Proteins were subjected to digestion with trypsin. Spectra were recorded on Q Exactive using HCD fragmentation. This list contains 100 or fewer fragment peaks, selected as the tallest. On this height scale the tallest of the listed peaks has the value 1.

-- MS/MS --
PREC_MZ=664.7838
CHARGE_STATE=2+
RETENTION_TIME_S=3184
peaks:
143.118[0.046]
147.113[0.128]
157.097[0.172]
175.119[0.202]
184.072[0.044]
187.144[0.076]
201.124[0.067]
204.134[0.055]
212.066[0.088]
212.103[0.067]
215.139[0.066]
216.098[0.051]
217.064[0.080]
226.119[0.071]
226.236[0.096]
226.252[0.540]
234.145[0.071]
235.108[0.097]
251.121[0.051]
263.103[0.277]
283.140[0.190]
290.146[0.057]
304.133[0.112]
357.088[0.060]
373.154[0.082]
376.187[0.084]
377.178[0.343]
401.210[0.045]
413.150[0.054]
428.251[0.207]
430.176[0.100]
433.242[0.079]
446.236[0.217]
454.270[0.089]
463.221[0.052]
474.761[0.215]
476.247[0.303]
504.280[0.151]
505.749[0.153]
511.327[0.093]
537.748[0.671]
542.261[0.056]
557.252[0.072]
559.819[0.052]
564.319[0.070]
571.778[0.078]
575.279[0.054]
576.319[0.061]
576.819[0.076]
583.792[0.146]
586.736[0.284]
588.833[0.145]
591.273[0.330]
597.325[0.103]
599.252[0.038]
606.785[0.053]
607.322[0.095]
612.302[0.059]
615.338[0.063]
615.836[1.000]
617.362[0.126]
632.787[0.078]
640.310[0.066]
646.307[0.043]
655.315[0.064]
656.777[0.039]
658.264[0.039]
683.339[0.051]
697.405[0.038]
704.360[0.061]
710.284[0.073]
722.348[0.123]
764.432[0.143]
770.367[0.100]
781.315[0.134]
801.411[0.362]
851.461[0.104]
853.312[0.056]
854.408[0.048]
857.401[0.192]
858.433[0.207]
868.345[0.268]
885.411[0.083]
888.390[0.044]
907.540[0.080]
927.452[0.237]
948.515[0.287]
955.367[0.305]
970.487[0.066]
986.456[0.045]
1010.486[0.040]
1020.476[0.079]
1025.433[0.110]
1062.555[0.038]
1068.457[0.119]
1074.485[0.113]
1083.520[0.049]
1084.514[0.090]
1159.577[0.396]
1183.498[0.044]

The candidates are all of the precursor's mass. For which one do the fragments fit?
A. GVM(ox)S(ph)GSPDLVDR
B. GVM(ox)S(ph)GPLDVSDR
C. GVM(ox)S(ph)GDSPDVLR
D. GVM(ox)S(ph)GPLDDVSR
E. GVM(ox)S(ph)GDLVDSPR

B

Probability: 0.99
Identified fragments:
y10-H3PO4²⁺	537.748
y7	801.411
y3	377.178
y5	591.273
y4	476.247
y10²⁺	586.736
y9-H3PO4	927.452
y8	858.433
y1	175.119
b2	157.097
y10-H3PO4	1074.485
b3	304.133
y9	1025.433
b5-H3PO4	430.176
b4-H3PO4	373.154
precursor-CH4SO²⁺	632.787
b7-H3PO4	640.310
y6	704.360
y2	290.146
b8	853.312
b9-H3PO4	854.408
y7²⁺	401.210
b9-CH4SO	888.390